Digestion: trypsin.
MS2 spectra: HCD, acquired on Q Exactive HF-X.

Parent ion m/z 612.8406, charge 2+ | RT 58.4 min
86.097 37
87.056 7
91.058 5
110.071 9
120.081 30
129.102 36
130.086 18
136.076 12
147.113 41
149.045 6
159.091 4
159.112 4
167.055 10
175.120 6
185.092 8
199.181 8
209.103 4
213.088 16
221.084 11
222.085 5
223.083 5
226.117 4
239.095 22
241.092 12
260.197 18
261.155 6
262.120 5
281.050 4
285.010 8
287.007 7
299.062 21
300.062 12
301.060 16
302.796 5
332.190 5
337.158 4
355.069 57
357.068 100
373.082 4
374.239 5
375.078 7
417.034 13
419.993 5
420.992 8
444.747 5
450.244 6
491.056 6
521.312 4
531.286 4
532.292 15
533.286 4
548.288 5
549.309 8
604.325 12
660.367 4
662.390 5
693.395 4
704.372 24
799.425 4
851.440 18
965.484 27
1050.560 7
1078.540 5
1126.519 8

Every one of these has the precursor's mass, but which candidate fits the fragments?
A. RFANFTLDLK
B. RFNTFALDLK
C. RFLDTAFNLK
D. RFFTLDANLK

C, peptide RFLDTAFNLK. Matched b and y ions by option: 3 for A, 3 for B, 9 for C and 5 for D.

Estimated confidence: 99%
Assignments: 147.113 y1, 260.197 y2, 374.239 y3, 521.312 y4, 693.395 y6, 532.292 b4, 704.372 b6, 851.440 b7, 965.484 b8, 129.102 y1-H2O, 130.086 y1-NH3, 1050.560 y9-H2O, 604.325 p-NH3 2+, 86.097 imm(L/I), 87.056 imm(N), 120.081 imm(F)